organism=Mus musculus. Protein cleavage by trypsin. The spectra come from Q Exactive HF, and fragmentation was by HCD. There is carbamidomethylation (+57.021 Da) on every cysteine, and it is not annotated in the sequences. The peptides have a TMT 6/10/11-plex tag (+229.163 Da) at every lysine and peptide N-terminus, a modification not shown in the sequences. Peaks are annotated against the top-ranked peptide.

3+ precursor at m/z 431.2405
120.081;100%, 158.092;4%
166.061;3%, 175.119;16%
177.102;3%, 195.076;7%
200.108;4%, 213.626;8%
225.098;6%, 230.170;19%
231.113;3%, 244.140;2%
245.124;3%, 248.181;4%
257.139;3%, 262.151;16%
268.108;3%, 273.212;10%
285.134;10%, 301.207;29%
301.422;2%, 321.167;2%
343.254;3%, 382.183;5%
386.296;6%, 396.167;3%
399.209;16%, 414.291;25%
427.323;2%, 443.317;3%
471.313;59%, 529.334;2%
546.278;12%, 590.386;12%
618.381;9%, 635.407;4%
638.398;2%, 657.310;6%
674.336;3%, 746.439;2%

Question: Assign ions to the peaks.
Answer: 120.081 -> imm F; 158.092 -> y1-NH3+; 175.119 -> y1+; 200.108 -> y3++; 225.098 -> int HS; 230.170 -> whole tag; 244.140 -> y2-H2O+; 245.124 -> y2-NH3+; 257.139 -> int FH-CO; 262.151 -> y2+; 273.212 -> a1+; 285.134 -> int FH; 301.207 -> b1+; 382.183 -> y3-NH3+; 386.296 -> a2+; 399.209 -> y3+; 414.291 -> b2+; 443.317 -> a3+; 471.313 -> b3+; 546.278 -> y4+; 590.386 -> a4+; 618.381 -> b4+; 657.310 -> y5-NH3+; 674.336 -> y5+; 746.439 -> b5+

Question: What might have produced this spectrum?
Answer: ALGFQFHSR, very strong, 99%